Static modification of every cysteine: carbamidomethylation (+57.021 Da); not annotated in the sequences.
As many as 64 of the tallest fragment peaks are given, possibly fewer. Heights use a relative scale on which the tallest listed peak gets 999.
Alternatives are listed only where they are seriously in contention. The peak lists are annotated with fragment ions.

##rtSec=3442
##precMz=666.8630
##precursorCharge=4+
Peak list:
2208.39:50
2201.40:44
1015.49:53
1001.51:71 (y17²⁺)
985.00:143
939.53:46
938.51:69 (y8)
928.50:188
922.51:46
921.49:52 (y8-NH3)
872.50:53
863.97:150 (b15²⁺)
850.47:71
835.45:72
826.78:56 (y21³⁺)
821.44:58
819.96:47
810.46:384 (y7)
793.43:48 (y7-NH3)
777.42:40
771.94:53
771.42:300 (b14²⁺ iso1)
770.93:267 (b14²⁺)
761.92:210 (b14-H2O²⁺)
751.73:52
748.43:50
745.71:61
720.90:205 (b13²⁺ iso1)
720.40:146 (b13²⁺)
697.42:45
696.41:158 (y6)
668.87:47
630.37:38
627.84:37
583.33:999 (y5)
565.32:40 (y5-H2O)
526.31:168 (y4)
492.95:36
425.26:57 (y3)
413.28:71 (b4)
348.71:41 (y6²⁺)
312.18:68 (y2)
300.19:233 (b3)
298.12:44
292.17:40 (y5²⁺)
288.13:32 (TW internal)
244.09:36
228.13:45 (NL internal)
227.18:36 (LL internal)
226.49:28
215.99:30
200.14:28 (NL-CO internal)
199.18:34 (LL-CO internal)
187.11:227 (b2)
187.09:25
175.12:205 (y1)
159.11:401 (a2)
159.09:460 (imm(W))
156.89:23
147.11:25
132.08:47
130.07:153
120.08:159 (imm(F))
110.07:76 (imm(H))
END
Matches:
#1 SVLLLHGIRFSSETWQNLGTLHR [secure, 99%]
Molecular formula: C120H190N36O33
Matched intensity: 76%
Source protein: Putative protein-lysine deacylase ABHD14B (ABHD14B, Q96IU4)
Residues: 34-56
Taxon: Homo sapiens
Precursor neutral mass: 2663.423 Da
Residues whose order the peaks leave open: S1-V2, L5-H6, G7-E13

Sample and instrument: Organism(s): Homo sapiens. Dissociation method: HCD.